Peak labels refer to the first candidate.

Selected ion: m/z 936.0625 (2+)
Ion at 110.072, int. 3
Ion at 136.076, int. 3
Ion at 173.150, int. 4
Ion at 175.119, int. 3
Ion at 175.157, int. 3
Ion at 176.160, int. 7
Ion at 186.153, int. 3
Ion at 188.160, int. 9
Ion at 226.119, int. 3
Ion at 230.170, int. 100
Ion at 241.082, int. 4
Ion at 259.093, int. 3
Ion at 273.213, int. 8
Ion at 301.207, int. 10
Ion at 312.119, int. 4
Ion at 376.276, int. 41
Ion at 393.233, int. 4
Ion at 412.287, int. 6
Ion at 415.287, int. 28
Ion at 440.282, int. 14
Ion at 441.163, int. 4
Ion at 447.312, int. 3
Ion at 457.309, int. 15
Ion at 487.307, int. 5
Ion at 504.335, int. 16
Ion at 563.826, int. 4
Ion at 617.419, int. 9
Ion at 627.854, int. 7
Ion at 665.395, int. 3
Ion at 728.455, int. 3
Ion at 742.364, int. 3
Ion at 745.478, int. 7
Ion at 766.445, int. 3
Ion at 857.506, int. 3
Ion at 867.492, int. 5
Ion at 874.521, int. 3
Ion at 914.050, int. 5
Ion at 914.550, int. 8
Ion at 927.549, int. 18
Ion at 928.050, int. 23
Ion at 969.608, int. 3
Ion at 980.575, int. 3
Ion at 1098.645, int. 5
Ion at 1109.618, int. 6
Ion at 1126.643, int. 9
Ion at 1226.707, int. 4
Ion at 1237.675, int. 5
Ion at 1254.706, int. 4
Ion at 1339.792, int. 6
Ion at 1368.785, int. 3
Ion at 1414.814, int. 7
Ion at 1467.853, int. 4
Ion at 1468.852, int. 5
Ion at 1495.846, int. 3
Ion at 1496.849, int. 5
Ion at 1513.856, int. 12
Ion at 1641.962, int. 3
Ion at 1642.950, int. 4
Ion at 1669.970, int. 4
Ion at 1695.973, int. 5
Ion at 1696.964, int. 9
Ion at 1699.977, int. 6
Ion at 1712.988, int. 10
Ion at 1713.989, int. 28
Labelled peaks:
y1	376.276
y2	504.335
y3	617.419
y4	745.478
y5	874.521
y10	1414.814
b1	301.207
b2	457.309
b8	1126.643
b8^2	563.826
b9	1254.706
b9^2	627.854
b11	1495.846
y2-NH3	487.307
y4-NH3	728.455
b2-NH3	440.282
b4-NH3	665.395
b5-NH3	766.445
b6-NH3	867.492
b7-NH3	980.575
b8-NH3	1109.618
b9-NH3	1237.675
a1	273.213
a8	1098.645
a9	1226.707
a11	1467.853
parent-NH3^2	927.549
cleaved tag	230.170
parent-NH3^2+i	928.050
a11+i	1468.852
b11+i	1496.849
Best match: (+229.16)-ARPQTTLEQLQK(+229.16) [0.99]
Mods: a TMT 6/10/11-plex tag on the N-terminus and a TMT 6/10/11-plex tag on K12 | Explained intensity: 63% | Bonds covered: 7 of 11 | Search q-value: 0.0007 | Protein: 3-ketoacyl-CoA thiolase, mitochondrial (Acaa2, Q8BWT1) | Protein's organism: Mus musculus | Observed mass: 1870.110 Da

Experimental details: Species sampled: Mus musculus. The sample: material: skeletal muscle. The sample was digested using trypsin. Acquisition was done on Q Exactive HF.